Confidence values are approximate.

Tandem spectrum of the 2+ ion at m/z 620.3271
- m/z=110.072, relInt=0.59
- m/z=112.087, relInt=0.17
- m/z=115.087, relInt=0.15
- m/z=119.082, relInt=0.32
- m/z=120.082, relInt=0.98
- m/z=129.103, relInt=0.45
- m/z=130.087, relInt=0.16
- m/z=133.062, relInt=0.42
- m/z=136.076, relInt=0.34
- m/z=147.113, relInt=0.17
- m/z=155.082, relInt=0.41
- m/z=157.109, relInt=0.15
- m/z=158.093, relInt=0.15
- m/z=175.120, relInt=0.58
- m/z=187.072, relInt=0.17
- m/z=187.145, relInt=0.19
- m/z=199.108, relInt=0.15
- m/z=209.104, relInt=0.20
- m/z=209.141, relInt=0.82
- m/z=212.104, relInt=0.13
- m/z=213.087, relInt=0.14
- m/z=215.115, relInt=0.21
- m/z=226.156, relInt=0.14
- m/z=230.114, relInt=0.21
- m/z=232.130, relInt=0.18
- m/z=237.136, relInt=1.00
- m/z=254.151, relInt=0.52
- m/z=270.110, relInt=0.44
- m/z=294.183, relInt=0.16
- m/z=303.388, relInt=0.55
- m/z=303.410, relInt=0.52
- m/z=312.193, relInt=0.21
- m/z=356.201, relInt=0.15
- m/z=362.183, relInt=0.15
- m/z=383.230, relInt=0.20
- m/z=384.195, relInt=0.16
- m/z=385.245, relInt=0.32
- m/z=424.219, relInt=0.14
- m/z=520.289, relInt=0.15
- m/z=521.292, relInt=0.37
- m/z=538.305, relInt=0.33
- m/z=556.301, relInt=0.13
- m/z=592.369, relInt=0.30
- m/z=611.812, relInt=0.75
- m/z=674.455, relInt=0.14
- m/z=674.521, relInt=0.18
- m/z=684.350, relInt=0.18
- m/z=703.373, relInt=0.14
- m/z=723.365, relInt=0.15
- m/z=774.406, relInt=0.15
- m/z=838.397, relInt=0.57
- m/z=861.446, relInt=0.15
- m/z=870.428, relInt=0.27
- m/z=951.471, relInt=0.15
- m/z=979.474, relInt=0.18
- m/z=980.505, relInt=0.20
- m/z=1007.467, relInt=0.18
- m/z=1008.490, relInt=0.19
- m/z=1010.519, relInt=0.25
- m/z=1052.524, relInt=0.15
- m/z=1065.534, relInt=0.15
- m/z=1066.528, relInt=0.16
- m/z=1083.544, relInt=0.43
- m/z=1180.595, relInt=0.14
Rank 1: RGGVWFASFGR (99%)
Chemical formula: C58H82N18O13 | Theoretical neutral mass: 1238.6309 Da | Precursor mass error: +7.1 ppm | Intensity explained: 27% | Backbone bonds with an ion: 7 of 10 | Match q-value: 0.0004 | From protein: NADH dehydrogenase [ubiquinone] flavoprotein 1, mitochondrial (ND-51, Q9VMI3) | Species: Drosophila melanogaster
Annotation: R-NH3 immonium 112.09, F immonium 120.08, y1-H2O 157.11, y1-NH3 158.09, y1 175.12, y2-NH3 215.12, y3-NH3 362.18, b5 556.30, precursor-NH3²⁺ 611.81, y6 684.35, b6 703.37, b7 774.41, b8 861.45, y7 870.43, b10 1065.53, y10-NH3 1066.53, y10 1083.54

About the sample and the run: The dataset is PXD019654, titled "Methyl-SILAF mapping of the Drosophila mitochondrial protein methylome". The sample was obtained from Drosophila melanogaster. The digestion used trypsin. Tandem mass spectra were obtained by HCD.